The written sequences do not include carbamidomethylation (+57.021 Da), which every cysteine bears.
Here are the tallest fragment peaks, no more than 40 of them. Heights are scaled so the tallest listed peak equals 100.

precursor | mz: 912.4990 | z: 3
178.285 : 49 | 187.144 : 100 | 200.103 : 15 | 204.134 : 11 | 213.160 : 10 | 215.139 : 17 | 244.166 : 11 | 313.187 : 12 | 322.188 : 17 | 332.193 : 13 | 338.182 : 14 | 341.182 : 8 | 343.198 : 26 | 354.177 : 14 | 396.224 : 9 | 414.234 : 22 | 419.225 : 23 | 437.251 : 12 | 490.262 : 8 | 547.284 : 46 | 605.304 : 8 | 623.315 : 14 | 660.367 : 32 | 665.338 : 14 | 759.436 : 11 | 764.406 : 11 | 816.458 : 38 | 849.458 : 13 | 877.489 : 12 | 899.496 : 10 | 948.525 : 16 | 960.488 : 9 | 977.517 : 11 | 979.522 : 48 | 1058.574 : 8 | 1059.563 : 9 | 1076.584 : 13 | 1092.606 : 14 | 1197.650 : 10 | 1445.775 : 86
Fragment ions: 204.134 y2 +GK, 332.193 y4 +GA, 419.225 y5 +S, 490.262 y6 +A, 547.284 y7 +G, 660.367 y8 +I, 759.436 y9 +V, 816.458 y10 +G, 979.522 y11 +Y, 1092.606 y12 +I, 1445.775 y16, 215.139 b2 +TI, 343.198 b3 +Q, 414.234 b4 +A, 764.406 y17-NH3^2+, 396.224 b4-H2O, 187.144 a2, 200.103 QA internal, 213.160 VI internal, 313.187 IQA internal, 338.182 SLH internal, 354.177 PAGQ internal, 437.251 VSLH internal
ID: TIQALNNVSLHVPAGQIYGVIGASGAGK
Probability: 99%
Also possible: nothing close
Elemental formula: C121H199N35O37; Monoisotopic mass: 2734.4766 Da; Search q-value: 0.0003; Protein: Methionine import ATP-binding protein MetN (metN, P63356); Taxon: Escherichia coli; Residues the ladder does not order: T1-I2, L5-V12, P13-Q16, G25-A26, G27-K28

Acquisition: Source organism: Escherichia coli. Recorded for this sample: run type: fraction series; strain: K12; material: affinity pull-down eluate from cell lysate; genotype: SPA-tagged nusG; treatment: anti-FLAG pull-down, bait NusG; extract: sulfo-SDA crosslinked tryptic peptides, peptide size exclusion fraction; fraction: SEC fraction 07. Protease: trypsin. Spectra from Orbitrap Fusion Lumos.